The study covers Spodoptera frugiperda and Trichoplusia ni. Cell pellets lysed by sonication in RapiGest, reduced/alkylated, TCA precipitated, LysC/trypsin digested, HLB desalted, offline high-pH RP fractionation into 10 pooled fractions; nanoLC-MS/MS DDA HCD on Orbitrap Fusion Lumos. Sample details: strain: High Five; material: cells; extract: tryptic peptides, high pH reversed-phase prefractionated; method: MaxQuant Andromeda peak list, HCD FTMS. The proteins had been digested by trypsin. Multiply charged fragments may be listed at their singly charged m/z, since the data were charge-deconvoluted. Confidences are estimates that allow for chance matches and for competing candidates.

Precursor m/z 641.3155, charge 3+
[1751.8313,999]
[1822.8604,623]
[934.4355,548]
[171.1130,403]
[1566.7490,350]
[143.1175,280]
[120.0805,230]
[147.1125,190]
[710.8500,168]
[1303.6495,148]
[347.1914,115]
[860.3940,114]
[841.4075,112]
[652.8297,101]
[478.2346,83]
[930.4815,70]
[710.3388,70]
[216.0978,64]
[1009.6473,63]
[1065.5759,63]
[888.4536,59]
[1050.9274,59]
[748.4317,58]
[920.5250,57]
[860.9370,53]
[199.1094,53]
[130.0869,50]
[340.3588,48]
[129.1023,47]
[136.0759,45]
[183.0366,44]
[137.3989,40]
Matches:
#1 VAANFDDIEREAIMAEK | secure
Precursor mass error: -0.2 ppm; Share of listed intensity explained: 67%; Species: Trichoplusia ni
Peak labels: 1751.8313 y15 | 1822.8604 y16 | 171.1130 b2 | 1566.7490 y13 | 143.1175 a2 | 120.0805 F immonium | 147.1125 y1 | 347.1914 y3 | 652.8297 y11^2+ | 478.2346 y4 | 930.4815 y8-17 | 710.3388 y12^2+ | 130.0869 y1-17 | 129.1023 y1-18